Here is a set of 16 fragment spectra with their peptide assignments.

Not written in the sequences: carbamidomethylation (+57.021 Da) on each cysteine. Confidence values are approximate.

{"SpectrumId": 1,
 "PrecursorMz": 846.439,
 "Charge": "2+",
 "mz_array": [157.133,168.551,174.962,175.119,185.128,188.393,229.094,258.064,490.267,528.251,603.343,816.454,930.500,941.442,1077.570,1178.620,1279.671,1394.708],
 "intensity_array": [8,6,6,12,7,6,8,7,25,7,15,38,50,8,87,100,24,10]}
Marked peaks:
  157.13 a2
  175.12 y1
  185.13 b2
  229.09 int(NN)
  490.27 y4
  603.34 y5
  816.45 y8
  930.50 y9
  1077.57 y10
  1178.62 y11
  1279.67 y12
Rank 1: ALNNTTFNGGVISVER
Confidence in the match: 99%
Could also be: none in contention
Chemical formula: C72H118N22O25
Share of listed intensity explained: 89%
Bond coverage: 9 of 15
Protein: RNA-binding protein 4.1-like isoform X1 (LOC113504925, A0A7E5WR67)
Protein positions: 57-72
Taxon: Trichoplusia ni
Order taken from the database: A1-L2, G9-V11, S13-E15

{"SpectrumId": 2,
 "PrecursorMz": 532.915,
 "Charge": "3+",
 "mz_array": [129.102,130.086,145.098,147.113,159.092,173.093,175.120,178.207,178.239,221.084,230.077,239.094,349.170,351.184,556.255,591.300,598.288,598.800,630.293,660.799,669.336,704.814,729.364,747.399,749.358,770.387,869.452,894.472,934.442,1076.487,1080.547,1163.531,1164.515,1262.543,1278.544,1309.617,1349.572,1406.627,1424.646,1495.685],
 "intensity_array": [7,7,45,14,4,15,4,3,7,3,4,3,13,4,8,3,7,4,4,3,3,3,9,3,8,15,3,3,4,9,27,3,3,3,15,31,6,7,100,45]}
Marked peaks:
  129.10 y1-H2O
  130.09 y1-NH3
  145.10 a2
  147.11 y1
  159.09 imm. W
  173.09 b2
  230.08 int(DN)
  349.17 y3
  591.30 y5
  598.29 y9++
  747.40 y6
  894.47 y7
  1080.55 y8
  1309.62 y10
  1406.63 y11-H2O
  1424.65 y11
  1495.69 y12
Rank 1: TADNDWFRLESDK
Confidence in the match: 99%
Could also be: none in contention
Chemical formula: C69H101N19O25
Share of listed intensity explained: 72%
Bond coverage: 10 of 12
Protein: Ubiquitin-fold modifier-conjugating enzyme 1 (LOC113502417, A0A7E5WGF0)
Protein positions: 48-60
Taxon: Trichoplusia ni
Order taken from the database: L9-E10, S11-D12

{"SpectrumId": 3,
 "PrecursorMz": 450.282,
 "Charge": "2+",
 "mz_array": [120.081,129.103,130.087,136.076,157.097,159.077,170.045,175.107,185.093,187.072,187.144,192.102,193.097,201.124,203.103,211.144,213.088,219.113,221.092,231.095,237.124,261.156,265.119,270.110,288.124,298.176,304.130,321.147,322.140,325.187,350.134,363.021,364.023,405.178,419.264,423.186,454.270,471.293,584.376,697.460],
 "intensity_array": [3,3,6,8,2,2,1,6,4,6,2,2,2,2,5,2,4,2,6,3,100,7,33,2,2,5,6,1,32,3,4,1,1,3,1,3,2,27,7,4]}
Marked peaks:
  129.10 y1-H2O
  130.09 y1-NH3
  175.11 a2
  185.09 b2-H2O
  203.10 b2
  261.16 y2
  298.18 b3-H2O
  325.19 int(PLN)
  454.27 y4-NH3
  471.29 y4
  584.38 y5
  697.46 y6
Rank 1: TTIIPLNK
Confidence in the match: 98%
Could also be: none in contention
Chemical formula: C41H74N10O12
Share of listed intensity explained: 24%
Bond coverage: 4 of 7
Protein: Structural maintenance of chromosomes protein (LOC113492451, A0A7E5VBM4)
Protein positions: 569-576
Taxon: Trichoplusia ni
Order taken from the database: P5-L6, N7-K8

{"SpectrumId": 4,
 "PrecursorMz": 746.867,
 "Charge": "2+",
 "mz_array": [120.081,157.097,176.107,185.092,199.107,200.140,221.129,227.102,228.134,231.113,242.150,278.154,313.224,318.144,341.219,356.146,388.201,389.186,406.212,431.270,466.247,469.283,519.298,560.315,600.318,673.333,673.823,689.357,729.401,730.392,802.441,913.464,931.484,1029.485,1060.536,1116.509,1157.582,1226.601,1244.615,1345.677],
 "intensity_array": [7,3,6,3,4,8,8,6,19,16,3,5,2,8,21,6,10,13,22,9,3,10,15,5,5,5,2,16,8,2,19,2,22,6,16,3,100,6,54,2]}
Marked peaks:
  120.08 imm. F
  157.10 int(SP-CO)
  185.09 int(SP)
  199.11 int(PE-CO)
  221.13 a2
  227.10 int(PE)
  231.11 b2-H2O
  318.14 b3-H2O
  356.15 int(PEE)
  431.27 y3
  466.25 y7++
  560.32 y4
  673.33 y11++
  673.82 b11++
  689.36 y5
  802.44 y6
  913.46 y7-H2O
  931.48 y7
  1060.54 y8
  1157.58 y9
  1226.60 y10-H2O
  1244.62 y10
  1345.68 y11
Rank 1: FTSPEELEEQRK
Confidence in the match: 99%
Could also be: none in contention
Chemical formula: C64H101N17O24
Share of listed intensity explained: 67%
Bond coverage: 10 of 11
Order taken from the database: Q10-R11

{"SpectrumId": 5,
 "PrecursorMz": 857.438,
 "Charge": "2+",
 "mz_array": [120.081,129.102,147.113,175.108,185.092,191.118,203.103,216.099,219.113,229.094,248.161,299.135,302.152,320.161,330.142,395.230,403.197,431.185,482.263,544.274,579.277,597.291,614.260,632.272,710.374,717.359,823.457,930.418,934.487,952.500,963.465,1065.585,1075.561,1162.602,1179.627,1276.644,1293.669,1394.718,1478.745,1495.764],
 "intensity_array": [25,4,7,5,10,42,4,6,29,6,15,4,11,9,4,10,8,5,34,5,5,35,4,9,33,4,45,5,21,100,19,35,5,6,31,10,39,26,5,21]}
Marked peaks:
  120.08 imm. F
  129.10 y1-H2O
  147.11 y1
  175.11 int(TT-CO)
  185.09 int(TT-H2O)
  191.12 a2
  203.10 int(TT)
  216.10 int(TN)
  219.11 b2
  229.09 int(NN)
  248.16 y2
  302.15 b3-H2O
  320.16 b3
  330.14 int(TNN)
  395.23 y3
  403.20 b4-H2O
  482.26 y4
  579.28 y5-H2O
  597.29 y5
  632.27 b6-NH3
  710.37 y6
  823.46 y7
  934.49 y8-H2O
  952.50 y8
  1065.59 y9
  1162.60 y10-NH3
  1179.63 y10
  1276.64 y11-NH3
  1293.67 y11
  1394.72 y12
  1478.75 y13-NH3
  1495.76 y13
Rank 1: AFTTNNIELLDSFTK
Confidence in the match: 99%
Could also be: none in contention
Chemical formula: C77H120N18O26
Share of listed intensity explained: 93%
Bond coverage: 13 of 14
Protein: THO complex subunit 1 (LOC113497534, A0A7E5VXS5)
Protein positions: 21-35
Taxon: Trichoplusia ni
Order taken from the database: A1-F2

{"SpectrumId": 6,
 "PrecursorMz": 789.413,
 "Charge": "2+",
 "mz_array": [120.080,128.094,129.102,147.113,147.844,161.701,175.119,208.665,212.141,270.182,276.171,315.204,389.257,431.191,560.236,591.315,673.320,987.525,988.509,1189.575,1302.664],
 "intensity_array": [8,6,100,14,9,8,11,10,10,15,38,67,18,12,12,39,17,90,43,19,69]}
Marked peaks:
  120.08 imm. F
  129.10 y1-H2O
  147.11 y1
  276.17 b2
  315.20 y3
  389.26 b3
  431.19 int(DPFA)
  560.24 int(PFADE)
  591.32 b5
  673.32 int(PFADEL)
  987.53 y9
  1189.58 y11
  1302.66 y12
Rank 1: FKLSDPFADELPAK
Confidence in the match: 90%
Could also be: none in contention
Chemical formula: C74H112N16O22
Share of listed intensity explained: 82%
Bond coverage: 5 of 13
Protein: Aconitate hydratase, mitochondrial (LOC113494725, A0A7E5VL02)
Protein positions: 528-541
Taxon: Trichoplusia ni
Order taken from the database: F1-K2, S4-D5, P6-L11, P12-A13

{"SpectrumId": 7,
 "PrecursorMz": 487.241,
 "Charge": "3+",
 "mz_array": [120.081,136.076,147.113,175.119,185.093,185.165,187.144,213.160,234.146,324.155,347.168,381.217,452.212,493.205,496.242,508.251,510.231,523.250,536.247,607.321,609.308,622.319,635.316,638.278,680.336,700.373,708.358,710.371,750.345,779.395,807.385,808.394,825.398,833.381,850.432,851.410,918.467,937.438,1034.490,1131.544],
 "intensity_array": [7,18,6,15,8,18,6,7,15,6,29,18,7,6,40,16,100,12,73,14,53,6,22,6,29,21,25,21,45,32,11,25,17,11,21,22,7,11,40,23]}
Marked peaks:
  120.08 imm. F
  136.08 imm. Y
  147.11 y1
  234.15 y2
  381.22 y3
  496.24 y4
  508.25 a4
  536.25 b4
  607.32 a5
  635.32 b5
  710.37 y6
  750.35 b6
  807.39 y7-H2O
  825.40 y7
  833.38 b7-H2O
Rank 1: YRSEVDTLDFSK
Confidence in the match: 99%
Could also be: none in contention
Chemical formula: C64H98N16O23
Share of listed intensity explained: 38%
Bond coverage: 7 of 11
Protein: Antichymotrypsin-1-like isoform X6 (LOC113502733, A0A7E5WHV3)
Protein positions: 138-149
Taxon: Trichoplusia ni
Order taken from the database: Y1-E4, T7-L8

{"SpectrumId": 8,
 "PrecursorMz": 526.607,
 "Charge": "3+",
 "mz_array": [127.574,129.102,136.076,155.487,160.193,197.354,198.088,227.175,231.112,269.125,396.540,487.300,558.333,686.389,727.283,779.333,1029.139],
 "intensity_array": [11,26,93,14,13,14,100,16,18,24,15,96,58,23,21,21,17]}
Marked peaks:
  129.10 y1-H2O
  136.08 imm. Y
  487.30 y4
  558.33 y5
  686.39 y6
  779.33 b6
Rank 1: YDGKWEIQAPSRK
Confidence in the match: 90%
Could also be: none in contention
Chemical formula: C71H108N20O21
Share of listed intensity explained: 55%
Bond coverage: 4 of 12
Protein: Calnexin (LOC113508548, A0A7E5X4Y7)
Protein positions: 89-101
Taxon: Trichoplusia ni
Order taken from the database: Y1-E6, P10-K13

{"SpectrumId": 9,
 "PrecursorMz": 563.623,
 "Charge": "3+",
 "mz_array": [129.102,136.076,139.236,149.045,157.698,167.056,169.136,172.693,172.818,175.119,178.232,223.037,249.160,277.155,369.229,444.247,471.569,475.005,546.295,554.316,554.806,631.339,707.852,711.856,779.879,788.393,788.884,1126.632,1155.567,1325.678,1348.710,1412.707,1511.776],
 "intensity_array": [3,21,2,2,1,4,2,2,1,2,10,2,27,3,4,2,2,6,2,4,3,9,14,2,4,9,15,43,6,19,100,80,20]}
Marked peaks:
  136.08 imm. Y
  175.12 y1
  249.16 a2
  277.16 b2
  369.23 y3
  779.88 y14-NH3++
  788.39 y14++
  1155.57 y10
  1325.68 y12
  1348.71 y13-CH4SO
  1412.71 y13
  1511.78 y14-CH4SO
Rank 1: LYSGLNM(ox)GRPNTPPR
Confidence in the match: 90%
Could also be: none in contention
Chemical formula: C72H117N23O22S
Share of listed intensity explained: 70%
Bond coverage: 6 of 14
Order taken from the database: G4-L5, N6-T12

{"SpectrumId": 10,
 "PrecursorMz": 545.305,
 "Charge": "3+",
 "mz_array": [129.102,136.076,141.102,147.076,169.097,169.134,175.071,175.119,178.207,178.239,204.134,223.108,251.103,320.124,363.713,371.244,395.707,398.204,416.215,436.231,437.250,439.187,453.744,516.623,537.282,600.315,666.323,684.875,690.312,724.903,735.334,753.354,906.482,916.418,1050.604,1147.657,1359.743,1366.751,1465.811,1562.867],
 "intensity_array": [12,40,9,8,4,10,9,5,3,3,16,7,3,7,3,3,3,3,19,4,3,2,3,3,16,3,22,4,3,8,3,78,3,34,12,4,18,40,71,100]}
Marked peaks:
  129.10 y1-H2O
  141.10 a2
  169.10 b2
  204.13 y2
  398.20 y4-H2O
  416.22 y4
  724.90 y13-NH3++
  1366.75 y12
  1465.81 y13
  1562.87 y14
Rank 1: APVVRPQDNLKPDGK
Confidence in the match: 90%
Could also be: none in contention
Chemical formula: C71H120N22O22
Share of listed intensity explained: 47%
Bond coverage: 5 of 14
Protein: Titin isoform X1 (LOC113495447, A0A7E5VNR1)
Protein positions: 3268-3282
Taxon: Trichoplusia ni
Order taken from the database: V4-K11, P12-D13, G14-K15

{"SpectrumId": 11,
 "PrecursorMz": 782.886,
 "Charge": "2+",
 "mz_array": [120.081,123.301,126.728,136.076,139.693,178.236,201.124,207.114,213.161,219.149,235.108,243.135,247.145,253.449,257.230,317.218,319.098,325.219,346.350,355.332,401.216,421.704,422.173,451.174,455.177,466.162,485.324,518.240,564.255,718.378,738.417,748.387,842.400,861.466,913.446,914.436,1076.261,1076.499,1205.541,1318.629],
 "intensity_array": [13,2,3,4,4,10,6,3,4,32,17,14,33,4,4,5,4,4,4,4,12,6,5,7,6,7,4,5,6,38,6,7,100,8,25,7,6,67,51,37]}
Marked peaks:
  120.08 imm. F
  136.08 imm. Y
  207.11 int(YA-CO)
  213.16 int(VL)
  219.15 a2
  235.11 int(YA)
  243.14 int(LE)
  247.15 b2
  401.22 y3
  421.70 y7++
  842.40 y7
  913.45 y8
  1076.50 y9
  1205.54 y10
  1318.63 y11
Rank 1: FVLEYAPQSEPER
Confidence in the match: 99%
Could also be: none in contention
Chemical formula: C71H105N17O23
Share of listed intensity explained: 72%
Bond coverage: 6 of 12
Protein: protein-tyrosine-phosphatase (LOC113508568, A0A7E5X2Q1)
Protein positions: 1051-1063
Taxon: Trichoplusia ni
Order taken from the database: F1-V2, P7-E10, P11-R13

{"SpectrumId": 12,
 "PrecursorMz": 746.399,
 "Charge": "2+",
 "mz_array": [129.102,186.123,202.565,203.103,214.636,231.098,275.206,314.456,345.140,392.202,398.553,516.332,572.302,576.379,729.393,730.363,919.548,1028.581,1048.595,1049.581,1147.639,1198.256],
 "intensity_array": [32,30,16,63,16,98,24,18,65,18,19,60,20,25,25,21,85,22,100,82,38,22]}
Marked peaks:
  129.10 y1-H2O
  203.10 a2
  231.10 b2
  275.21 y2
  345.14 b3
  576.38 y5
  919.55 y8
  1048.60 y9
  1147.64 y10
Rank 1: TENVETEISTIKK
Confidence in the match: 99%
Could also be: none in contention
Chemical formula: C63H110N16O25
Share of listed intensity explained: 59%
Bond coverage: 6 of 12
Protein: E3 ubiquitin-protein ligase RBBP6 isoform X1 (LOC113491973, A0A7E5V9P8)
Protein positions: 1242-1254
Taxon: Trichoplusia ni
Order taken from the database: T1-E2, T6-I8, S9-I11

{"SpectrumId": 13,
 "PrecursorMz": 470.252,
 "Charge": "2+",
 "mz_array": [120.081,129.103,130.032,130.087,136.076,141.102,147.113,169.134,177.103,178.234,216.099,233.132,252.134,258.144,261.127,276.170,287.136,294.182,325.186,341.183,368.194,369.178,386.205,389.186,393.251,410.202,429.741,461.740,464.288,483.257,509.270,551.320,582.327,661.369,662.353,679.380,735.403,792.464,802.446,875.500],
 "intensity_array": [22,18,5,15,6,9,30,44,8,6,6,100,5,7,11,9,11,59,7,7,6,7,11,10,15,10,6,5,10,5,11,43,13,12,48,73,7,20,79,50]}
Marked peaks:
  120.08 imm. F
  129.10 y1-H2O
  130.09 y1-NH3
  147.11 y1
  216.10 int(QS)
  233.13 a2
  258.14 int(SAV)
  261.13 b2
  276.17 y2-H2O
  287.14 int(QSA)
  294.18 y2
  325.19 b3-CH4SO
  386.21 int(QSAV)
  389.19 b3
  393.25 y3
  461.74 prec-NH3++
  464.29 y4
  483.26 b5-CH4SO
  551.32 y5
  582.33 b6-CH4SO
  661.37 y6-H2O
  662.35 y6-NH3
  679.38 y6
  792.46 y7
Rank 1: M(ox)IQSAVFK
Confidence in the match: 99%
Could also be: none in contention
Chemical formula: C42H70N10O12S
Share of listed intensity explained: 68%
Bond coverage: 7 of 7
Order taken from the database: none

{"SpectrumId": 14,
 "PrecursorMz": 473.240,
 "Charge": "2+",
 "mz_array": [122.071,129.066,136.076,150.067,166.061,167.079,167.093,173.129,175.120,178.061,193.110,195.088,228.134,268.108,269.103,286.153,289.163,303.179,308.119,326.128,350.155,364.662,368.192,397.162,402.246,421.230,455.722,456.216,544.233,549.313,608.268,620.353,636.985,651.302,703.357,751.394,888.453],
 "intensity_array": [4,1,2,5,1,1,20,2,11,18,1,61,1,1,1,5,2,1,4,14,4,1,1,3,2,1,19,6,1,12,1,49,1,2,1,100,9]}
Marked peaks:
  167.09 a2
  175.12 y1
  195.09 b2
  228.13 int(VQ)
  286.15 y2-NH3
  303.18 y2
  308.12 b3-H2O
  326.13 b3
  350.16 int(MAF)
  397.16 b4
  402.25 y3
  544.23 b5
  549.31 y4
  620.35 y5
  751.39 y6
  888.45 y7
Rank 1: GHMAFVQR
Confidence in the match: 99%
Could also be: none in contention
Chemical formula: C41H64N14O10S
Share of listed intensity explained: 80%
Bond coverage: 7 of 7
Order taken from the database: none

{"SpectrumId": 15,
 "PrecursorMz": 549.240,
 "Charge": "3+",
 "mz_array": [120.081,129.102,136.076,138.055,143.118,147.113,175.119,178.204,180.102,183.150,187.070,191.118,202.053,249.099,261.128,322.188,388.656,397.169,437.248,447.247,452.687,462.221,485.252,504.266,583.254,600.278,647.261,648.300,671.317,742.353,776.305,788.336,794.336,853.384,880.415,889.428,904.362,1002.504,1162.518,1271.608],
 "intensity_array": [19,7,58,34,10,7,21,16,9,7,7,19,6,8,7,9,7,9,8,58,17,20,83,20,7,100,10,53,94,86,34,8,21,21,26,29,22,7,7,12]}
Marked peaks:
  120.08 imm. F
  136.08 imm. Y
  175.12 y1
  187.07 int(AD)
  322.19 y2
  388.66 b6++
  452.69 b7++
  485.25 y3
  583.25 y4-NH3
  600.28 y4
  647.26 b5
  671.32 y5
  742.35 y6
  776.31 b6
  853.38 y7-NH3
  904.36 b7
  1162.52 y9
Rank 1: AM(ox)QHYEQAADYFR
Confidence in the match: 99%
Could also be: none in contention
Chemical formula: C72H100N20O23S
Share of listed intensity explained: 60%
Bond coverage: 9 of 12
Order taken from the database: A1-H4

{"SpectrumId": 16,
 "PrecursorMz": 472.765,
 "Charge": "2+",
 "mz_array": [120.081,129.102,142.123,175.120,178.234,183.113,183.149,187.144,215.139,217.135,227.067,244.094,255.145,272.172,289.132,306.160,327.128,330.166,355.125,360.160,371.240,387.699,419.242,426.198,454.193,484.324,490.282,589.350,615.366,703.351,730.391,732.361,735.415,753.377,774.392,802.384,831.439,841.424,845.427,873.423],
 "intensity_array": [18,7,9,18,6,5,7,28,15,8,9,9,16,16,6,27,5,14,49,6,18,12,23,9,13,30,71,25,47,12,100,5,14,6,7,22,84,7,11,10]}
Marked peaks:
  175.12 y1
  187.14 a2
  215.14 b2
  255.15 y2-NH3
  272.17 y2
  330.17 b3
  360.16 int(DMI)
  371.24 y3
  484.32 y4
  615.37 y5
  730.39 y6
  831.44 y7
Rank 1: ITDMIVPR
Confidence in the match: 99%
Could also be: none in contention
Chemical formula: C41H73N11O12S
Share of listed intensity explained: 49%
Bond coverage: 7 of 7
Order taken from the database: none

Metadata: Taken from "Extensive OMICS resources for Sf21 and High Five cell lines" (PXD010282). The study covers Spodoptera frugiperda and Trichoplusia ni. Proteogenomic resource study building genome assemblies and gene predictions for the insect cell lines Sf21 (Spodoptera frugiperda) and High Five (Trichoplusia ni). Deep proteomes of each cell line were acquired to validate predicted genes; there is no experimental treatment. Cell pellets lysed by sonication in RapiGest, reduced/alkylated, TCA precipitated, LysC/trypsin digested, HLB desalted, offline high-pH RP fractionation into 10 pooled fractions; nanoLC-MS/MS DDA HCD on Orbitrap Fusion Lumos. Peptides were produced with trypsin as the protease. Peaks come from MaxQuant's processed lists, in which most multiply charged fragments are given as 1+.